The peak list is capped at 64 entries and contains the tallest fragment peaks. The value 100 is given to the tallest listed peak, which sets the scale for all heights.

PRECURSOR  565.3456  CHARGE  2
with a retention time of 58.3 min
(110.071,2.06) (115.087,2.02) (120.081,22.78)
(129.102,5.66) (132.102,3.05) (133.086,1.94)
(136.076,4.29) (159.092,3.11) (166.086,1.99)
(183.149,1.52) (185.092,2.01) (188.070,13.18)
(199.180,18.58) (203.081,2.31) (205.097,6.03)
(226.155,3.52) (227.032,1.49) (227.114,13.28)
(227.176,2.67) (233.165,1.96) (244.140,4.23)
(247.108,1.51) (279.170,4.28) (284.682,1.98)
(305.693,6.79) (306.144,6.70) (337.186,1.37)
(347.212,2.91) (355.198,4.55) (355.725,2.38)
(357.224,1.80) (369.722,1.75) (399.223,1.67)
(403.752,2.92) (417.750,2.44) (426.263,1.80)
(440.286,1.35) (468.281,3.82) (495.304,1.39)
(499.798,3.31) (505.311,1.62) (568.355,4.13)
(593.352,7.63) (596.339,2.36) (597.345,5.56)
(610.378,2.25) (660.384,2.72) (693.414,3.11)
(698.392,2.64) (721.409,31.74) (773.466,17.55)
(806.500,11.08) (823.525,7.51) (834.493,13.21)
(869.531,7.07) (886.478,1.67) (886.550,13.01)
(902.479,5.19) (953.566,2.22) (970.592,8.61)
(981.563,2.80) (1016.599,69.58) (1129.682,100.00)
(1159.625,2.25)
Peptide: SRLPRQLFL
Probability correct: 99%
PTMs: none
Formula: C52H88N16O12
Theoretical neutral mass: 1128.6768 Da
Precursor mass error: -0.1 ppm
Backbone bonds with an ion: 6 of 8
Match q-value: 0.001
Protein: Lipase maturation factor 2 (LMF2, Q9BU23)
Location: 4-12
Protein's organism: Homo sapiens
Neutral mass: 1128.677 Da
Order taken from the database: S1-R2, P4-R5
Identified fragments: {"imm. F": 120.081, "y1": 132.102, "b2-NH3": 227.114, "b2": 244.140, "y2": 279.170, "b5^2": 305.693, "b3": 357.224, "b6^2": 369.722, "b7-NH3^2": 417.750, "b7^2": 426.263, "int(LPRQ)": 495.304, "b8^2": 499.798, "b5-NH3": 593.352, "b5": 610.378, "b6-NH3": 721.409, "y6": 773.466, "b7-NH3": 834.493, "y7-NH3": 869.531, "y7": 886.550, "b8-NH3": 981.563, "prec": 1129.682}

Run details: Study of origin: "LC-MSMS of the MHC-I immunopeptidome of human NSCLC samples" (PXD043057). Organism: Homo sapiens. Recorded for this sample: material: lung tumor tissue; clinical group: non-small cell lung carcinoma; extract: MHC class I immunoprecipitation (W6/32), eluted peptides. The peptides under study were measured in the absence of a protease digestion step. Acquisition instrument: orbitrap.